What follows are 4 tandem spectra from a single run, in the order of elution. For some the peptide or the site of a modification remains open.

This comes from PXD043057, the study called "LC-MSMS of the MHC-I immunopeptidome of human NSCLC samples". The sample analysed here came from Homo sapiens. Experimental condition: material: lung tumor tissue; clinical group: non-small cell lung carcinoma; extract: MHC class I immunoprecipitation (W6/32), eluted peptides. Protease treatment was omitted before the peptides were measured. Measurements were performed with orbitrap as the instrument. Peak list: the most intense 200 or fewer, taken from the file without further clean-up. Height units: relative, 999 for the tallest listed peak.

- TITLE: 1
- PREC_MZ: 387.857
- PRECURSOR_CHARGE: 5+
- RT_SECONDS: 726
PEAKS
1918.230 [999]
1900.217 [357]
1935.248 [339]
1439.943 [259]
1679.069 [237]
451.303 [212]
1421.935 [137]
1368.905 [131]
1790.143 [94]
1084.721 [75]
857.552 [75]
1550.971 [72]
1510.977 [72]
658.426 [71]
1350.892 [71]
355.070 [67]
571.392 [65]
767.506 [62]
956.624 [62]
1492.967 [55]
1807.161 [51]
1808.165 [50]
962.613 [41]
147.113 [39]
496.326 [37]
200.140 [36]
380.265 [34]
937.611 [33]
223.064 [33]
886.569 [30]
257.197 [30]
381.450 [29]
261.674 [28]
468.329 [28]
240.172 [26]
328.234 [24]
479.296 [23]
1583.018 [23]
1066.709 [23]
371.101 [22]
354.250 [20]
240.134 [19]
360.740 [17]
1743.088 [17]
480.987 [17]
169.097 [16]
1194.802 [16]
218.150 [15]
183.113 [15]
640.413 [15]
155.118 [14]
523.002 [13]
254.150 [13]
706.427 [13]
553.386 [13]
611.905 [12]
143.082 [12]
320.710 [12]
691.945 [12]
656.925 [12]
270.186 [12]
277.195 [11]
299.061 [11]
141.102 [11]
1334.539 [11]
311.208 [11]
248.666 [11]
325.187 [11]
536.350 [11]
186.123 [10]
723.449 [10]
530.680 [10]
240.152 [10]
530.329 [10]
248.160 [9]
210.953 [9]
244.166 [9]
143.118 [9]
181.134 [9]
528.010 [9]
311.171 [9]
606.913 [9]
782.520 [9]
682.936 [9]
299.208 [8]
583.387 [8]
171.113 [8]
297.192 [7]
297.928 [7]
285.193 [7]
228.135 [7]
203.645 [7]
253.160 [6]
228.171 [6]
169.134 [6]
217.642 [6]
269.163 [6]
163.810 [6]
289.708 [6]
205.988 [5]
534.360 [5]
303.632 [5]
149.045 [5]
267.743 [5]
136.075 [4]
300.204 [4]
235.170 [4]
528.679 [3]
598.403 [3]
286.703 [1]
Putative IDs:
* KKPAAAGVKKVAKSPKKAK, 0.99
Peak identities: 141.102 [internal PA-CO]; 143.082 [internal AA]; 143.118 [internal VA-CO]; 147.113 [y1+]; 169.097 [internal PA]; 171.113 [internal VA]; 200.140 [y2-H2O+]; 218.150 [y2+]; 228.135 [internal AGV]; 228.171 [internal VK]; 240.134 [internal PAA]; 240.152 [b5-NH3++]; 240.172 [b2-NH3+]; 248.666 [b5++]; 257.197 [b2+]; 285.193 [internal GVK]; 297.192 [internal KPA]; 299.208 [internal KVA]; 311.171 [internal PAAA]; 320.710 [y6-H2O++]; 328.234 [y3-H2O+]; 354.250 [b3+]; 468.329 [a5+]; 479.296 [b5-NH3+]; 496.326 [b5+]; 528.010 [y16+++]; 530.680 [b16+++]; 571.392 [y5+]; 598.403 [y11-NH3++]; 606.913 [y11++]; 640.413 [y6-H2O+]; 658.426 [y6+]; 682.936 [b14++]; 706.427 [b8-NH3+]; 723.449 [b8+]; 857.552 [y8+]; 886.569 [b18-NH3++]; 956.624 [y9+]; 962.613 [b10-NH3+]; 1066.709 [y10-H2O+]; 1084.721 [y10+]; 1194.802 [y11-H2O+]; 1350.892 [y13-H2O+]; 1368.905 [y13+]; 1421.935 [y14-H2O+]; 1439.943 [y14+]; 1492.967 [y15-H2O+]; 1510.977 [y15+]; 1679.069 [y17+]; 1790.143 [y18-NH3+]; 1807.161 [y18+]; 1808.165 [y18+ isotope]; 1935.248 [precursor+]

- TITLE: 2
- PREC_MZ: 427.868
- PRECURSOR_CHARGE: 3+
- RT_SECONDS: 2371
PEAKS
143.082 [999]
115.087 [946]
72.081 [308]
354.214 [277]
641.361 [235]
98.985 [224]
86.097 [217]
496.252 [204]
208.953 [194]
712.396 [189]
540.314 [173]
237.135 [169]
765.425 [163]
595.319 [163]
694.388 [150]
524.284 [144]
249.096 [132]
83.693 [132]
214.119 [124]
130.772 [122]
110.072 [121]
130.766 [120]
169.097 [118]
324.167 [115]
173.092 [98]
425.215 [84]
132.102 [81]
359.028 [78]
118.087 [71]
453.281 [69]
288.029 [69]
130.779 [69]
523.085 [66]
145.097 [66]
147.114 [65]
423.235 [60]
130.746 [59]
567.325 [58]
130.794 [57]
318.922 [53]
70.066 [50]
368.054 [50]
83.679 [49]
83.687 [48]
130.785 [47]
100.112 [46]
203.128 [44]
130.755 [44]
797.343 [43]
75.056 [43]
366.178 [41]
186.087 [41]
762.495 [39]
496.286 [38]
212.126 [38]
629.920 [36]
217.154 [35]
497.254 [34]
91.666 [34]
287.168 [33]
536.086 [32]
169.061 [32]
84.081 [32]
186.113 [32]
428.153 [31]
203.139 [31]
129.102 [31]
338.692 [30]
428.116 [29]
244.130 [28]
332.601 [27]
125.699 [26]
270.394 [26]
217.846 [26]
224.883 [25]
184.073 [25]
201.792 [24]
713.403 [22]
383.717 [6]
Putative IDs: not identified
Several fragments fit a peptide of similar m/z: AAATSVHVV/2 at m/z 427.74, with 118.087 [y1+]; 143.082 [b2+]; 214.119 [b3+]; 217.154 [y2+]; 354.214 [y3+]; 453.281 [y4+]; 540.314 [y5+]; 641.361 [y6+]; 712.396 [y7+]

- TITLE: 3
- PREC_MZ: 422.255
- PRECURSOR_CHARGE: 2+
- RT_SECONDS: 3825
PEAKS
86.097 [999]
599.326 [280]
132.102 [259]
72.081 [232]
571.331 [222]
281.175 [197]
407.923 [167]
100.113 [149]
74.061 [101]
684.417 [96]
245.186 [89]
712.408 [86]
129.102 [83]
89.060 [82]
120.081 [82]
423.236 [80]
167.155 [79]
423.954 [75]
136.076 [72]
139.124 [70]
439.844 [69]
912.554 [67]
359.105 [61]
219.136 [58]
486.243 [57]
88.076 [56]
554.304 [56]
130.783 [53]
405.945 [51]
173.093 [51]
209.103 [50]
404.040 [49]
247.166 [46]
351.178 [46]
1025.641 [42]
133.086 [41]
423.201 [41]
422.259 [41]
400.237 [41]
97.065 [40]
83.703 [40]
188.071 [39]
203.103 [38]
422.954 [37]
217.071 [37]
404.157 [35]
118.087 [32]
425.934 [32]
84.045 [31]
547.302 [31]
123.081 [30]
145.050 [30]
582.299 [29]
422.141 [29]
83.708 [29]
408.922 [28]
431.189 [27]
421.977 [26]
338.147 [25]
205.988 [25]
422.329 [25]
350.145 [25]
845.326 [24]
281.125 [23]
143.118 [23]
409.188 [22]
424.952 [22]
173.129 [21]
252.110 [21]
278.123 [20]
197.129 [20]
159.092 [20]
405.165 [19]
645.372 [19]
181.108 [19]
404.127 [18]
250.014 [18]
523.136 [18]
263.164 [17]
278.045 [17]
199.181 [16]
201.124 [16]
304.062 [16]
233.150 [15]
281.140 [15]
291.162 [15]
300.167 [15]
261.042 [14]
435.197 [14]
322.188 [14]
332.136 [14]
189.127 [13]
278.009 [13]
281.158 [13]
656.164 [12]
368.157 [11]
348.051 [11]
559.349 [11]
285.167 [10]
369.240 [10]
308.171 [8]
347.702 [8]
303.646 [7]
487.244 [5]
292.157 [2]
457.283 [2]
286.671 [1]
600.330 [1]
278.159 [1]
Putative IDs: not identified

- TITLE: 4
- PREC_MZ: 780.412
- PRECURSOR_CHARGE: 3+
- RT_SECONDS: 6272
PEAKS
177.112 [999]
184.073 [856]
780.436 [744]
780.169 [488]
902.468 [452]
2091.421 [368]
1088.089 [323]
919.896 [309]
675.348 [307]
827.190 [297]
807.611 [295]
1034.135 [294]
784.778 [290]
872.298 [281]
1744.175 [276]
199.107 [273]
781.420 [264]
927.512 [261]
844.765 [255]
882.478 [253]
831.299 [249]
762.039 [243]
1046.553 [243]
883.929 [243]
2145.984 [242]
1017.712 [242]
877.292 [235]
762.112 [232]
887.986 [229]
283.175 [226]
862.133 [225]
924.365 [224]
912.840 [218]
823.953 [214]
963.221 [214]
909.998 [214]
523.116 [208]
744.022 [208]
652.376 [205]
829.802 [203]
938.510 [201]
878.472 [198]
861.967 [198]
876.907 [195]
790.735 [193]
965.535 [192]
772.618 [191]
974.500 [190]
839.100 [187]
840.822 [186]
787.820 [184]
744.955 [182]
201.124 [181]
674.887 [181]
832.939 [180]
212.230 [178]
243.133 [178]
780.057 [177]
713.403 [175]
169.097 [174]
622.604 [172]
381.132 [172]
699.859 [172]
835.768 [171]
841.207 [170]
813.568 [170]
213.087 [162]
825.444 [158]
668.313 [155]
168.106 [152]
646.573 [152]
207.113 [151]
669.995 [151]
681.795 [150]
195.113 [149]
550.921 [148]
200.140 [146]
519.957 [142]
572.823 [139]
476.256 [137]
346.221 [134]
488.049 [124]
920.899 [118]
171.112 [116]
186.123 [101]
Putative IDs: not identified